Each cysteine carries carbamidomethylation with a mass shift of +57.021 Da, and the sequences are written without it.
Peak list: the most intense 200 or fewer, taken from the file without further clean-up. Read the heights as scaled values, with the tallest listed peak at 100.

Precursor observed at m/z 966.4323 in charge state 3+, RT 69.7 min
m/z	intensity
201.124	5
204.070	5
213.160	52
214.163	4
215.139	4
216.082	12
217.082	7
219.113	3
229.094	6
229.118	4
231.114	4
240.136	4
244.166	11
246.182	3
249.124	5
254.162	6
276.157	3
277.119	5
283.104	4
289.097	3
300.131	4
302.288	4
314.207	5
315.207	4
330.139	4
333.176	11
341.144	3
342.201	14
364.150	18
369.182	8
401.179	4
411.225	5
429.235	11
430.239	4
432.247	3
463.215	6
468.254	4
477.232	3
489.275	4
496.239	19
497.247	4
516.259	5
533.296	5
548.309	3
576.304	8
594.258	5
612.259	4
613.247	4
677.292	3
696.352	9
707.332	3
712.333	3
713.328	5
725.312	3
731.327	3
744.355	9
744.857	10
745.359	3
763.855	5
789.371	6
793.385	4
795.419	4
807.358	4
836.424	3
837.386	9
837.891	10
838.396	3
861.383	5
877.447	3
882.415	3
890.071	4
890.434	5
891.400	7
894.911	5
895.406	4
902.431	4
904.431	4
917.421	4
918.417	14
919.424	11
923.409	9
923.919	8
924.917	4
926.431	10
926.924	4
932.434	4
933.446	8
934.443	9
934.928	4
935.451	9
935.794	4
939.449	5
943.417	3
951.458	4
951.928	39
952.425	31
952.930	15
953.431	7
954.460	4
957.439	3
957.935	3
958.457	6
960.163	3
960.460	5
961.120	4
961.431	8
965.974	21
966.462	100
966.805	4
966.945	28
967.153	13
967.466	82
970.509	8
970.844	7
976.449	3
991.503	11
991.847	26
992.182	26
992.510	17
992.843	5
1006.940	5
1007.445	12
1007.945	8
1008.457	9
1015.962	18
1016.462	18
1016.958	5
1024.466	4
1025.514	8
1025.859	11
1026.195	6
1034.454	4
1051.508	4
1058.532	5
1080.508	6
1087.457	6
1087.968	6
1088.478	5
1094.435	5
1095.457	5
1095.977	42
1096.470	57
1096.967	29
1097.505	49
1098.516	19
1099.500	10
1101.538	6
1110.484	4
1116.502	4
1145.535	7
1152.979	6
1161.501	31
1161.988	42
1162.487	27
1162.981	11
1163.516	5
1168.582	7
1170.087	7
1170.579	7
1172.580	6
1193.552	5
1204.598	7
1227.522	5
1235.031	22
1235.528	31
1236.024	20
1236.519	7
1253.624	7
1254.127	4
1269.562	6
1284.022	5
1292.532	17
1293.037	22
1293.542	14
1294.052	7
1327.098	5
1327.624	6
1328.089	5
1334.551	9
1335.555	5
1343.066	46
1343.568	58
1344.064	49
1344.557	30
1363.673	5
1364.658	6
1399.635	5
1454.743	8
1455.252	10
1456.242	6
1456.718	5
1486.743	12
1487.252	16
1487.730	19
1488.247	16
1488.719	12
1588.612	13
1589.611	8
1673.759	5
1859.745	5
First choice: VITDFMCQGGDFTRGN[+0.9840]GTGGESIYGEK
Match confidence: 98%
Also possible: none in contention
PTMs: deamidation on N16
Formula: C122H185N33O45S2
Monoisotopic mass: 2896.2644 Da
Bond coverage: 20 of 26
Protein's organism: Ectocarpus siliculosus
Peak labels: y25^2 M+1 (1343.57), y21^2 M+1 (1096.47), b2 (213.16), y25^2 M+2 (1344.06), y11 (1097.51), y25^2 (1343.07), y21^2 (1095.98), y19^2 (951.93), y23^2 M+1 (1235.53), y19^2 M+1 (952.43), y22^2 (1161.50), y25^2 M+3 (1344.56), y21^2 M+2 (1096.97), y24^2 M+1 (1293.04), y23^2 (1235.03), y23^2 M+2 (1236.02), y4 (496.24), y11 M+1 (1098.52), internal TDF (364.15), y20^2 (1015.96), y20^2 M+1 (1016.46), y24^2 (1292.53), y19^2 M+2 (952.93), y24^2 M+2 (1293.54), y20-NH3^2 (1007.45), y3 (333.18), b4 (429.24), y16^2 M+1 (837.89), y6 (696.35), y16^2 (837.39), y18^2 (923.41), y25-NH3^2 (1334.55), y20-NH3^2 M+1 (1007.95), b5 (576.30), y18^2 M+1 (923.92), y24^2 M+3 (1294.05), y23^2 M+3 (1236.52), y19^2 M+3 (953.43), internal TD (217.08), y22-NH3^2 (1152.98), y21-NH3^2 (1087.46), internal IYGE (463.22), y13 (1269.56), y21-NH3^2 M+1 (1087.97), y24-NH3^2 (1284.02), b3 (314.21), b4-H2O (411.23), y20^2 M+2 (1016.96), y15^2 (763.86), y20-H2O^2 (1006.94), y17^2 (894.91), y16 (1673.76), y14^2 (713.33), internal SI (201.12), y9 (939.45), internal FT (249.12), y21-NH3^2 M+2 (1088.48), internal IT (215.14), b9-H2O (1034.45), y17^2 M+1 (895.41), y4 M+1 (497.25), b4 M+1 (430.24), b2 M+1 (214.16), internal FT-H2O (231.11), a5 (548.31), y16^2 M+2 (838.40), y2 (276.16), y19-NH3^2 (943.42), b6 (707.33), internal ITDF (477.23), internal CQ (289.10), y8 (882.42)

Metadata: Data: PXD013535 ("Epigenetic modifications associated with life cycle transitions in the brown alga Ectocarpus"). Sample origin: Ectocarpus siliculosus. For digestion, trypsin was used. Fragmentation was carried out by HCD, with Q Exactive HF-X as the instrument.